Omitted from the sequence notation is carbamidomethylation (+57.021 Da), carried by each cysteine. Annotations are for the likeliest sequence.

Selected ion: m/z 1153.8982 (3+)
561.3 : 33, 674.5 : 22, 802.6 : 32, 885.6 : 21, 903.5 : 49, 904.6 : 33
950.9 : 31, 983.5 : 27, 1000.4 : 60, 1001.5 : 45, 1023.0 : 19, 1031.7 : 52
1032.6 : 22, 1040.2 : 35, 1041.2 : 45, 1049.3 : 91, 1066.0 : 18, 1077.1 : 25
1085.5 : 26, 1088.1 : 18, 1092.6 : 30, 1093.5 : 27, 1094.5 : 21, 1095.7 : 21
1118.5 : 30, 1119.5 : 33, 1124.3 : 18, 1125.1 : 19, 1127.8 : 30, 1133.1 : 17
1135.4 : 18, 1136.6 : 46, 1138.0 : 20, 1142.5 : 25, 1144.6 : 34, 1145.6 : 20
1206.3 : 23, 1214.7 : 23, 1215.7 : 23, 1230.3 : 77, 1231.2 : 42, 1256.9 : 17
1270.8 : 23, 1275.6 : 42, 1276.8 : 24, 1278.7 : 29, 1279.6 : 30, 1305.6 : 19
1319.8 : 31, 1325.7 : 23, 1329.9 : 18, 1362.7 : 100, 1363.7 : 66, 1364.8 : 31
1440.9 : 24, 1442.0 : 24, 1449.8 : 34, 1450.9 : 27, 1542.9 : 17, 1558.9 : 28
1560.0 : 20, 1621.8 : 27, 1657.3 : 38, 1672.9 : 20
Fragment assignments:
561.3 y5
674.5 y6 +I
802.6 y7 +Q
903.5 y8 +T
1031.7 y9 +Q
1144.6 y10 +L
1275.6 y11 +M
1362.7 y12 +S
1558.9 y14 +PV
1672.9 y16 +GG
1023.0 y19++ +EQD
1124.3 y21++ +AM
1230.3 y23++ +PD
1000.4 b9
950.9 b18++
1049.3 b20++ +PV
1092.6 b21++ +S
1214.7 b23++ +ML
1449.8 b27++
983.5 b9-NH3
1040.2 b20-H2O++
1440.9 b27-H2O++
1278.7 b24++ or y24-H2O++
904.6 y8 isotope
1001.5 b9 isotope
1032.6 y9 isotope
1145.6 y10 isotope
1276.8 y11 isotope
1363.7 y12 isotope
1560.0 y14 isotope
Top candidate: QTRPTITSDPDAMEQDGGPVSMLQTQISDIVK as its M+1 isotope
Reliability: 0.90
Alternative assignments: none
Elemental formula: C144H240N40O54S2
Calculated mass: 3457.6705 Da
Intensity explained: 57%
Bond coverage: 13 of 31

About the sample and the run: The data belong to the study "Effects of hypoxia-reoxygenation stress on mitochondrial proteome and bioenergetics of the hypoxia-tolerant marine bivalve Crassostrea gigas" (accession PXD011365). The sample was taken from Magallana gigas. Sample details: material: gill mitochondria; extract: phosphoprotein-enriched mitochondrial proteins. Digest: trypsin. Fragment masses are of low resolution, good to about 0.5 m/z.